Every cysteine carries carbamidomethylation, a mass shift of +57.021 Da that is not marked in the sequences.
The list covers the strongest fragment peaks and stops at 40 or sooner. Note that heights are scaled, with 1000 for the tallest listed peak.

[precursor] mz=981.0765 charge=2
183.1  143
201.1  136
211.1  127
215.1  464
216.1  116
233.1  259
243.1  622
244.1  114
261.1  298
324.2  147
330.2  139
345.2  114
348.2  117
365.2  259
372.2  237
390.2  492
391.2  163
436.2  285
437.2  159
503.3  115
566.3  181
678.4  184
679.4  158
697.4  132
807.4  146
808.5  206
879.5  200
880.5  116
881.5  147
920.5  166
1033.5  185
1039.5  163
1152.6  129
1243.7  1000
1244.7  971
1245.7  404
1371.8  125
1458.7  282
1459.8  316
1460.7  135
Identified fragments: y3 +PLK(+8) = 365.2, y4 +A = 436.2, y6 +LE = 678.4, y7 +E = 807.4, y8 +L = 920.5, y9 +L = 1033.5, y11 +PI = 1243.7, y12 +Q = 1371.8, y13 +S = 1458.7, b2 +EI = 243.1, b3 +F = 390.2, b4 +L = 503.3, y3-NH3 = 348.2, b3-H2O = 372.2, a2 = 215.1, b3 13C = 391.2, y11 13C = 1244.7, y13 13C = 1459.8
Top hit: EIFLSQPILLELEAPLK(+8) - 0.99
Elemental formula: C87[13C]6H153N17[15N]2O26 | Mass error: +0.4 ppm | Intensity explained: 62% | Bonds covered: 11 of 16 | Order taken from the database: E1-I2, P7-I8, L12-E13, P15-K17

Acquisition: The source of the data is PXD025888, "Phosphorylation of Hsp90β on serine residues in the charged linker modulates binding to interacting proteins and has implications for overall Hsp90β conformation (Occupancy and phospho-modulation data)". organism=Homo sapiens. The measurements were made on Orbitrap Fusion. The fragment scans are low resolution (about ±0.5 m/z).